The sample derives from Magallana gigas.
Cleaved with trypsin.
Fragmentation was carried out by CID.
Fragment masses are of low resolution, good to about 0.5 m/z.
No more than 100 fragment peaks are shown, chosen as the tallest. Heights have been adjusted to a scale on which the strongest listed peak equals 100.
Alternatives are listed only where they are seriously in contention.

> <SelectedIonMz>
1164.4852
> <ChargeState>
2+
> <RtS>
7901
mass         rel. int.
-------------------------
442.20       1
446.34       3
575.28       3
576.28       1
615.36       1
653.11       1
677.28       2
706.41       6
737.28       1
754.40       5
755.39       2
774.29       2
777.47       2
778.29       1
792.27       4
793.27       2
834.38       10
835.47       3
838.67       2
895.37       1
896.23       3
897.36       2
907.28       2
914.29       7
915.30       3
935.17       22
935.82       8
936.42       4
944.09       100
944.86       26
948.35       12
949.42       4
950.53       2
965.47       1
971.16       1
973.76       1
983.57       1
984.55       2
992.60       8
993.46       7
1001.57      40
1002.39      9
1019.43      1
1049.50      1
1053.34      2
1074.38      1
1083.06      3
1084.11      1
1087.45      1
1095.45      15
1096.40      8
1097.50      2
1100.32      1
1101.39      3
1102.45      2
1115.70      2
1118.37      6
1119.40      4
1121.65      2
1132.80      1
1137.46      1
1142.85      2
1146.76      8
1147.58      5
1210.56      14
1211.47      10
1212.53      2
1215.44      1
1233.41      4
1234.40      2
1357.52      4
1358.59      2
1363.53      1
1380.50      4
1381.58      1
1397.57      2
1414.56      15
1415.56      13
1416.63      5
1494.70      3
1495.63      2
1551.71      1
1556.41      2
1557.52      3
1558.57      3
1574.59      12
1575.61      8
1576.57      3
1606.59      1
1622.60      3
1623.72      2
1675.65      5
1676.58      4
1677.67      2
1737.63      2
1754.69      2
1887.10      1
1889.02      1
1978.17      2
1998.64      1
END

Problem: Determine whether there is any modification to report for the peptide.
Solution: Reportable modification: yes; carbamidomethylation on C7.

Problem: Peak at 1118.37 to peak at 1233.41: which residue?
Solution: Subtraction gives 115.04, which matches the residue mass of aspartate (D) (115.03).

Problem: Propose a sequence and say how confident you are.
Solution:
  YYDPNTC[+57.0215]GFDFNGAMEDIAK (confidence 0.99)

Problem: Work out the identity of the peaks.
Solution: {"y4": 446.34, "y5": 575.28, "y5 13C": 576.28, "y6": 706.41, "b6": 754.40, "b6 13C": 755.39, "y7": 777.47, "y7 13C": 778.29, "y8": 834.38, "y8 13C": 835.47, "b7-H2O": 896.23, "b7": 914.29, "b7 13C": 915.30, "y17^2": 944.09, "y9": 948.35, "y9 13C": 949.42, "y18-H2O^2": 992.60, "y18^2": 1001.57, "y19^2": 1083.06, "y10": 1095.45, "y10 13C": 1096.40, "b9-NH3": 1101.39, "b9-NH3 13C": 1102.45, "b9": 1118.37, "b9 13C": 1119.40, "y11": 1210.56, "y11 13C": 1211.47, "b10": 1233.41, "b10 13C": 1234.40, "y12": 1357.52, "y12 13C": 1358.59, "b11": 1380.50, "b11 13C": 1381.58, "y13": 1414.56, "y13 13C": 1415.56, "y14-NH3": 1557.52, "y14": 1574.59, "y14 13C": 1575.61, "b14": 1622.60, "b14 13C": 1623.72, "y15": 1675.65, "y15 13C": 1676.58}